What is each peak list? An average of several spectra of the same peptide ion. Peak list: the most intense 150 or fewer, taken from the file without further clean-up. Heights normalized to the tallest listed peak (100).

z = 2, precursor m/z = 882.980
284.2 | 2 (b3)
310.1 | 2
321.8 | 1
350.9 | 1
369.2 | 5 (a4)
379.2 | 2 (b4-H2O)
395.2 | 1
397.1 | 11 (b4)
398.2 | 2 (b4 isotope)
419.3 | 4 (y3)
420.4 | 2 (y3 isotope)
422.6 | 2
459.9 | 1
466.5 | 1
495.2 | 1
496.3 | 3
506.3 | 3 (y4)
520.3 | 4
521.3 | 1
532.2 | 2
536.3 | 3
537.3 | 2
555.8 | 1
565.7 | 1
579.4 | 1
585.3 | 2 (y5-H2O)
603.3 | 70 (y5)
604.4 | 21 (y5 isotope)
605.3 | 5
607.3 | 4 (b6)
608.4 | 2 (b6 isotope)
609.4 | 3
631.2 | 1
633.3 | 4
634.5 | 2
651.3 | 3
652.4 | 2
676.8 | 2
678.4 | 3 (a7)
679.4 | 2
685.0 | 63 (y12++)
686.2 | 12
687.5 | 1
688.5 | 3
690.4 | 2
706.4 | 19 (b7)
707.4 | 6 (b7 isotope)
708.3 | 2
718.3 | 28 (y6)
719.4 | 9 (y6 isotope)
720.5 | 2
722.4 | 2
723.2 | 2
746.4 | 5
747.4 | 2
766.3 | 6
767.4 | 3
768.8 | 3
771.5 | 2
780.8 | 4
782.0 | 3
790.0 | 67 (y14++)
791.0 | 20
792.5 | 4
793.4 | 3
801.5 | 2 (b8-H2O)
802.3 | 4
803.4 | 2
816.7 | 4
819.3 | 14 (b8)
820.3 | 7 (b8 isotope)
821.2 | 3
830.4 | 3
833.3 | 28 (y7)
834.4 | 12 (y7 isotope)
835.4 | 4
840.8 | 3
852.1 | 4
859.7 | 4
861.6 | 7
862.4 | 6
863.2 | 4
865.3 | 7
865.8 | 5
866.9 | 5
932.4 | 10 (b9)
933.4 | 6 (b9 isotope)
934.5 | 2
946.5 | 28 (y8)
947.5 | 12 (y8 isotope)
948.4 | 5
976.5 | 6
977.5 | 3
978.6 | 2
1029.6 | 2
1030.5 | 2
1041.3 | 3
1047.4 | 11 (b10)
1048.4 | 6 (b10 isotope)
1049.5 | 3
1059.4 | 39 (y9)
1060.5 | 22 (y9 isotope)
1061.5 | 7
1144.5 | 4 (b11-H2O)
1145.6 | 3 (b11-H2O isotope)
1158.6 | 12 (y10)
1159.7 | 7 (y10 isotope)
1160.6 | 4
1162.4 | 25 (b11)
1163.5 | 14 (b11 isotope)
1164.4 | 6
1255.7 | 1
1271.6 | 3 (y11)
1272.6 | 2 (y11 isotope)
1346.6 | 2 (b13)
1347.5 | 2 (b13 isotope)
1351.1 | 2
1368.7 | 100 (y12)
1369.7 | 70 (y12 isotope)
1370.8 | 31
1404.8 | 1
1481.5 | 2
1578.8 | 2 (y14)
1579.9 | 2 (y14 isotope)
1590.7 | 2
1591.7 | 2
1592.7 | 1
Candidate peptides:
* GEPIPLVLLDDPSPFR (99%)
Mods: none
Elemental formula: C82H129N19O24
Theoretical neutral mass: 1763.9458 Da
Intensity explained: 73%

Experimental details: Organism(s): Escherichia coli. Fragmentation used: CID. Expect fragment mass errors of up to 0.5 m/z.